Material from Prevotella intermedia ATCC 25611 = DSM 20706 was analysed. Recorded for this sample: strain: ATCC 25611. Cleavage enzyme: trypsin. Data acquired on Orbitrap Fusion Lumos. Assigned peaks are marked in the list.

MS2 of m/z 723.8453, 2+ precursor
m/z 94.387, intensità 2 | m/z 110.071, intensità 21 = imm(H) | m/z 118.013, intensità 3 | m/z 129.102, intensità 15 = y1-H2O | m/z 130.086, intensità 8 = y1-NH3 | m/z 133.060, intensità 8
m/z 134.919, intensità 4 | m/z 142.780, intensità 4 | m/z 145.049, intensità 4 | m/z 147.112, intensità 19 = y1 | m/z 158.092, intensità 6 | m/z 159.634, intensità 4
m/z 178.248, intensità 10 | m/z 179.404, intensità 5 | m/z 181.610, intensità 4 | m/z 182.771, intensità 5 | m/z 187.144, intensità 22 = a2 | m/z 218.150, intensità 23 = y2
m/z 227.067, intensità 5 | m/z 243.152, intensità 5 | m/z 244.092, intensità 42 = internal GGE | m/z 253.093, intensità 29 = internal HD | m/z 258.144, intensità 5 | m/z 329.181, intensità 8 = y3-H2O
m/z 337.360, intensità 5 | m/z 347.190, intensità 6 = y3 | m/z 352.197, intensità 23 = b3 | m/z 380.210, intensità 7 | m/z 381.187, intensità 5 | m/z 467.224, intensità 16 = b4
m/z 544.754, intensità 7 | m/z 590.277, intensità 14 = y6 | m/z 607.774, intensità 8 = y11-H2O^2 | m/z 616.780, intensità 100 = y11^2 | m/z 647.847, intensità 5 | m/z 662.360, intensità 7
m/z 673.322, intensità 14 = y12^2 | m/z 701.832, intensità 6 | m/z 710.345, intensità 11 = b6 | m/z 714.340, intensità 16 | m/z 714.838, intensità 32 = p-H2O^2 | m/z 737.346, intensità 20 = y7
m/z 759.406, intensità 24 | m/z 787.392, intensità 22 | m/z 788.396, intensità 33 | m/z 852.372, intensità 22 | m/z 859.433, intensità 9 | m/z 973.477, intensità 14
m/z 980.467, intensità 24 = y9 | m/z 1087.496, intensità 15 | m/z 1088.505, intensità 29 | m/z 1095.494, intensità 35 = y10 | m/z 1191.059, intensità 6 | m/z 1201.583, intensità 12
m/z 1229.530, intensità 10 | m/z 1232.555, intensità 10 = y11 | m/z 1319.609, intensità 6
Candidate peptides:
  TLHDK(+58.01)GFGGEEAK (0.40)
  other (0.60)